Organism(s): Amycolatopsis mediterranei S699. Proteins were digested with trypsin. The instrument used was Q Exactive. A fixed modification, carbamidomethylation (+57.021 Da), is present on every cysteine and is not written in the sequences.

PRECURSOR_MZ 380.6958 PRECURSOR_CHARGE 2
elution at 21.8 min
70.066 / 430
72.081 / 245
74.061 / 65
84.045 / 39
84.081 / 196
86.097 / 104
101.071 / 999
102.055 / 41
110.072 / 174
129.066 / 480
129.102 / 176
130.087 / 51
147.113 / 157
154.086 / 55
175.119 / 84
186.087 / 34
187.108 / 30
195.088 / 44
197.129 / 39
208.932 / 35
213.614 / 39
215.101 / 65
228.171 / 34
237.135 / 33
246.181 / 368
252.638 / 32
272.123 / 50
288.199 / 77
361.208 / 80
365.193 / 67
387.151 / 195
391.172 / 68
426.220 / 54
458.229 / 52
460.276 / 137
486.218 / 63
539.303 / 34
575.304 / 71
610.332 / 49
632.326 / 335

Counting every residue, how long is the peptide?
Its length is 8 residues.

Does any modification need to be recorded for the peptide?
No reportable modification.

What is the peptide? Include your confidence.
1. GAGDVDVK (99%)

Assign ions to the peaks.
72.081 = immonium V, 84.081 = immonium K-NH3, 101.071 = a2, 129.066 = b2, 129.102 = y1-H2O, 130.087 = y1-NH3, 147.113 = y1, 186.087 = b3, 187.108 = int(DV-CO), 215.101 = int(DV), 228.171 = y2-H2O, 246.181 = y2, 272.123 = int(GDV), 361.208 = y3, 387.151 = int(GDVD), 460.276 = y4, 575.304 = y5, 632.326 = y6

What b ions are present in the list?
b2 and b3.

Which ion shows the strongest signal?
The ion at m/z 101.071 is a2, corresponding to the first 2 residues (GA), charge 1+, minus CO.

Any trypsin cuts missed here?
It has none.

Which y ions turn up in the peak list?
y1, y2, y3, y4, y5 and y6.